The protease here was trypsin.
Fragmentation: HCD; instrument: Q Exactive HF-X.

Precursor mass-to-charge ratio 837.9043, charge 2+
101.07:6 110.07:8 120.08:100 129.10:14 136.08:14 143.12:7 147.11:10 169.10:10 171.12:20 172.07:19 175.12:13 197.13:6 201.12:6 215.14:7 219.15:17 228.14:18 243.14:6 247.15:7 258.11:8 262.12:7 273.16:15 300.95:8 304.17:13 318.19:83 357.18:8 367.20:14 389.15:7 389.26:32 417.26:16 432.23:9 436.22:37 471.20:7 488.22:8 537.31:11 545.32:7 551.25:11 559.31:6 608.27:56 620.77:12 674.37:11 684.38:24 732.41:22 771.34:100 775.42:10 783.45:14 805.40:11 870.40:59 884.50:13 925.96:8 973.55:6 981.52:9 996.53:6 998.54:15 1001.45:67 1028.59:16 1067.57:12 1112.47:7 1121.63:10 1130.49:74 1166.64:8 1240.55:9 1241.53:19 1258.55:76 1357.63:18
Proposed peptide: IGFVQEMVYGDSSSR - 0.99
PTMs: none
Formula: C72H111N19O25S
Monoisotopic mass: 1673.7719 Da
Precursor error: +13.2 ppm
Share of listed intensity explained: 75%
Backbone bonds with an ion: 11 of 14
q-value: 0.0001
Stretches of unproven order: I1-G2
Fragment annotation: {"101.07": "imm Q", "120.08": "imm F", "136.08": "imm Y", "143.12": "a2", "171.12": "b2", "175.12": "y1", "219.15": "int. FV-CO", "228.14": "int. VQ", "247.15": "int. FV", "258.11": "int. QE", "304.17": "int. GFV", "318.19": "b3", "357.18": "int. VQE", "389.15": "int. QEM", "389.26": "a4", "417.26": "b4", "432.23": "int. GFVQ", "436.22": "y4", "488.22": "int. VQEM", "545.32": "b5", "551.25": "y5", "608.27": "y6", "620.77": "y11-H2O^2", "674.37": "b6", "771.34": "y7", "805.40": "b7", "870.40": "y8", "1001.45": "y9", "1112.47": "y10-H2O", "1130.49": "y10", "1240.55": "y11-H2O", "1241.53": "y11-NH3", "1258.55": "y11", "1357.63": "y12"}